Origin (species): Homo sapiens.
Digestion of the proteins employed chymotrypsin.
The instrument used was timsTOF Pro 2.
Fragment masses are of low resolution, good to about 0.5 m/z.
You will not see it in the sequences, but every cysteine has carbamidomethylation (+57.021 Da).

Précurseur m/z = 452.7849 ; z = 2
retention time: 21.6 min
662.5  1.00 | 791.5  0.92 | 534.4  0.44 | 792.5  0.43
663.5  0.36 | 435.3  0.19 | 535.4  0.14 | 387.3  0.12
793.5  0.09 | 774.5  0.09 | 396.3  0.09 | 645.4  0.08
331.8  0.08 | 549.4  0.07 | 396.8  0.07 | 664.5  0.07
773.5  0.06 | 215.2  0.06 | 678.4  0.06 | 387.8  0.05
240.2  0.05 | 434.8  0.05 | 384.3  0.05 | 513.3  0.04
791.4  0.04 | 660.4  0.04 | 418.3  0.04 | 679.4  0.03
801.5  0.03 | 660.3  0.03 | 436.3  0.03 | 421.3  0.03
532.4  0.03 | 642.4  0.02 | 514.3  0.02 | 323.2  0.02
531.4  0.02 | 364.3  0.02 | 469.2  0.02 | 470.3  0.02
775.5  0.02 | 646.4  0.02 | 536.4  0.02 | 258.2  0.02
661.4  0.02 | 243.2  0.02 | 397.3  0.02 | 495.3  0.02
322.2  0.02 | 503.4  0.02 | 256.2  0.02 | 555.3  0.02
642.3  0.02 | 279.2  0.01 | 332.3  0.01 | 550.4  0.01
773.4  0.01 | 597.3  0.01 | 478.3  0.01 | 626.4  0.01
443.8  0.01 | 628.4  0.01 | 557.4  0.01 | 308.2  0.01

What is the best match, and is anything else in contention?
{"IEKVRFL": "99%"}

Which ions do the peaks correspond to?
435.3: y3 +RFL, 534.4: y4 +V, 662.5: y5 +K, 331.8: y5 2+, 791.5: y6 +E, 396.3: y6 2+, 470.3: b4, 418.3: y3-NH3, 645.4: y5-NH3, 774.5: y6-NH3, 215.2: a2, 387.3: b6 2+ or y6-H2O 2+, 436.3: y3 isotope, 535.4: y4 isotope, 646.4: y5-NH3 isotope, 663.5: y5 isotope, 775.5: y6-NH3 isotope, 792.5: y6 isotope

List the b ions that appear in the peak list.
b4.

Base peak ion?
m/z 662.5, ion y5, the last 5 residues (KVRFL), charge 1+.

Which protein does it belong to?
Desmin (DES, P17661), residues 123 to 129 (shared; other genes: 2).